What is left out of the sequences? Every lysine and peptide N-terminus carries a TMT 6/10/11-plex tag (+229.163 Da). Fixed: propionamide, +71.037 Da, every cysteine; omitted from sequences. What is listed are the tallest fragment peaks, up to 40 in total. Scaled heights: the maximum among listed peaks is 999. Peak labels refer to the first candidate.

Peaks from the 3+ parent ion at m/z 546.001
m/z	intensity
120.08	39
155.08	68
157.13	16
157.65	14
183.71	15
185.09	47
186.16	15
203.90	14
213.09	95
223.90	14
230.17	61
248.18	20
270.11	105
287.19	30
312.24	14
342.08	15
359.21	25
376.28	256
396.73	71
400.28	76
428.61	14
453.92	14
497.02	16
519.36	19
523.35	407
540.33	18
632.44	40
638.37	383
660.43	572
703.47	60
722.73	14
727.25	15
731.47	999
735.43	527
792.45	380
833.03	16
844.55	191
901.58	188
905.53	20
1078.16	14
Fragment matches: 120.08 = Imm-F | 155.08 = internal GP | 185.09 = internal PD-CO | 213.09 = internal PD | 230.17 = intact tag | 270.11 = internal GPD | 287.19 = b1 | 359.21 = y4-H2O++ | 376.28 = y1 | 396.73 = y5++ | 400.28 = b2 | 523.35 = y2 | 540.33 = p-NH3+++ | 632.44 = a4 | 638.37 = y3 | 660.43 = b4 | 703.47 = a5 | 731.47 = b5 | 735.43 = y4 | 792.45 = y5 | 844.55 = b6 | 901.58 = b7 | 905.53 = y6
Suggested sequence: GIFLAIGPDFK (0.99)
Modified residues: only the fixed ones
Elemental formula: C74[13C]8H128N14[15N]2O18
Explained intensity: 95%
Bonds covered: 9 of 10
Protein match: Glycerophosphocholine cholinephosphodiesterase ENPP6 (Enpp6, Q8BGN3)
Protein positions: 365-375
Species: Mus musculus
Order not fixed by the main ion series: F3-L4

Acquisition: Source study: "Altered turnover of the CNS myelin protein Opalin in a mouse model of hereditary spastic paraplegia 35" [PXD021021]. Sample origin: Mus musculus. Experimental condition: material: brain myelin; mixed conditions: wild type and FA2H knockout at 6, 13 and 17 months. Proteins were proteolysed with trypsin. Instrument of acquisition: LTQ Orbitrap Velos. Peaks come from MaxQuant's processed lists, in which most multiply charged fragments are given as 1+.